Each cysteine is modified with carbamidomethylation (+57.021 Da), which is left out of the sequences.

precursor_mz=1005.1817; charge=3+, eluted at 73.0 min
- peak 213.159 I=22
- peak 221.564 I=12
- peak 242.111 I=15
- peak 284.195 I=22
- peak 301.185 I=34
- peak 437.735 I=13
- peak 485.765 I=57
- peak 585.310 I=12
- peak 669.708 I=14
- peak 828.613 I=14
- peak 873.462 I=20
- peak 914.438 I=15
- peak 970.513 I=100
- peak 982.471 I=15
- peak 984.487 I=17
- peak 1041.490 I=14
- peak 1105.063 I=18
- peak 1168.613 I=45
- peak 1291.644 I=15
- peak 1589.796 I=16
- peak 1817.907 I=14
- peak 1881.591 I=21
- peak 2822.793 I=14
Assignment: GTTFTLALPDRTTVDQQPTPPLSSTSPGK, probability 60%; else other, probability 40%
Peak labels: {"b3-H2O": 242.11, "y3": 301.19, "y10²⁺": 485.77, "y9": 873.46, "y10": 970.51, "y12": 1168.61, "b15": 1589.80}

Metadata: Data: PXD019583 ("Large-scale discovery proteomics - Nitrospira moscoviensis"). Sample source (organism): Nitrospira moscoviensis. Experimental condition: run type: fraction series; strain: M-1; genome: NZ_CP011801.1; material: cells; medium: NOB mineral salts medium with nitrite; setting: membrane bioreactor, steady state; extract: soluble protein fraction, high pH reversed-phase fractionated; fraction: high pH fraction 6. Enzymatic digestion was performed using trypsin. MS instrument: Q Exactive.